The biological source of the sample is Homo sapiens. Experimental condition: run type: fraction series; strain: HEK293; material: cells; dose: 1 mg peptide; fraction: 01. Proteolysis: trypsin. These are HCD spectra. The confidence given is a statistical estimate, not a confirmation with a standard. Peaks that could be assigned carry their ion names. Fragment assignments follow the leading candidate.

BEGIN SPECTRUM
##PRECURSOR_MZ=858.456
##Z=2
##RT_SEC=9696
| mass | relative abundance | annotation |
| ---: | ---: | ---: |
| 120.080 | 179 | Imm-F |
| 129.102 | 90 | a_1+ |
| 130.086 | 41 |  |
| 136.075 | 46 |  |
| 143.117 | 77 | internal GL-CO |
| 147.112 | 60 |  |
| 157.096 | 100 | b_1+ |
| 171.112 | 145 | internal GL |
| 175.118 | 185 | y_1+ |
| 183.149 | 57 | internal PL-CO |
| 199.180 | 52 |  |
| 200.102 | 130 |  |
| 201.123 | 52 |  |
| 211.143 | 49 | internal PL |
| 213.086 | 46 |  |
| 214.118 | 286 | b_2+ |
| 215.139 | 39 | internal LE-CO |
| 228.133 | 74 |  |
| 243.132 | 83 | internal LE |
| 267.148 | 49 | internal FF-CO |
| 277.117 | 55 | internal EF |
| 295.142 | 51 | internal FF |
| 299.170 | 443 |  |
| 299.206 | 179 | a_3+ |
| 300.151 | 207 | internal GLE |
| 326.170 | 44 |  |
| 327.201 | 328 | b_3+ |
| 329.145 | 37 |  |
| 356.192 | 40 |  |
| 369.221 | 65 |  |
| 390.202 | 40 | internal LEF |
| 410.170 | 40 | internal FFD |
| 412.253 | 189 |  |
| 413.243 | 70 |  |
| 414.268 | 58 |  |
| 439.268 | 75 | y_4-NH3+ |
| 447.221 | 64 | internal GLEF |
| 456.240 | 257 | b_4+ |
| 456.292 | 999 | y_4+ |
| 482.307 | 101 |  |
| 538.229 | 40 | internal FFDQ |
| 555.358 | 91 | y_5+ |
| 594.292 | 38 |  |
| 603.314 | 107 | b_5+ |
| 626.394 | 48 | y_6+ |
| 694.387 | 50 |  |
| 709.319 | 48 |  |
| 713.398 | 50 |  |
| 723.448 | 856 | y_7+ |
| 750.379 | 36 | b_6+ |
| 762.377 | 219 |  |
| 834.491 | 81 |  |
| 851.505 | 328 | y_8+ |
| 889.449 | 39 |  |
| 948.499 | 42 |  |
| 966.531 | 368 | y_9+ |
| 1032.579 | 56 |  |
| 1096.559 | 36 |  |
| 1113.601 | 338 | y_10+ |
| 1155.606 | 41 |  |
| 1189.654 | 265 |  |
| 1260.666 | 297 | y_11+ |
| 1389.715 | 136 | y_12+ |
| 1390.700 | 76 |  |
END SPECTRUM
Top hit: [Carbamyl]-LGLEFFDQPAVPLAR (99%)
PTMs: carbamylation on the N-terminus
Matched intensity: 71%
Species: Homo sapiens
Measured neutral mass: 1714.897 Da
Residues whose order the peaks leave open: P12-A14